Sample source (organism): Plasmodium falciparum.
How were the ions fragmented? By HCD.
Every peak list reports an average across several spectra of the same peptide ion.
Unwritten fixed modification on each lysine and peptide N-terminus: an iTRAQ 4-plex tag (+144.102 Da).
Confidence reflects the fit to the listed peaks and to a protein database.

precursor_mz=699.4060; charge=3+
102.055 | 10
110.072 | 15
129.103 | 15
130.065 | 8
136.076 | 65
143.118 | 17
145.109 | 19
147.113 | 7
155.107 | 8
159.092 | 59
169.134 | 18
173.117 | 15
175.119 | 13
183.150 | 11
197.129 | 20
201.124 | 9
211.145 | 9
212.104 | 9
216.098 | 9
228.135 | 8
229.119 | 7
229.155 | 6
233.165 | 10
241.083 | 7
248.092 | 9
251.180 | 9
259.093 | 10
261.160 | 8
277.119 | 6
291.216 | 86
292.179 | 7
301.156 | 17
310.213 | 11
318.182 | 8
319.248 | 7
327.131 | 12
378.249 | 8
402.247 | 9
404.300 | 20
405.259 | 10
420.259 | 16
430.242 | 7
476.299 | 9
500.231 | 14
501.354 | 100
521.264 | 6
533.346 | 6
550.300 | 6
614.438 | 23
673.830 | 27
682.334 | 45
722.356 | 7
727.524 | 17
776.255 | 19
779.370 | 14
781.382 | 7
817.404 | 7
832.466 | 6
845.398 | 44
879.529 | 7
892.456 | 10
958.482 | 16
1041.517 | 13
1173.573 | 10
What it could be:
1. FFQDYITNPVLLPIK	firm
Chemical formula: C97[13C]6H158N20[15N]2O24 | Theoretical neutral mass: 2095.1961 Da | Bonds covered: 10 of 14 | Residues whose order the peaks leave open: F2-D4, T7-N8, P9-V10
Explained peaks:
- 501.35: y3+
- 291.22: y1+
- 136.08: imm Y
- 682.33: b4+
- 845.40: b5+
- 614.44: y4+
- 404.30: y2+
- 197.13: int(PV)
- 145.11: intact tag
- 169.13: int(PV-CO)
- 727.52: y5+
- 958.48: b6+
- 1041.52: b7-H2O+
- 310.21: int(PVL)
- 183.15: int(LP-CO)
- 1173.57: b8+
- 212.10: int(NP)
- 251.18: y3++
- 216.10: int(TN)
- 211.15: int(LP)
- 817.40: a5+
- 292.18: b1+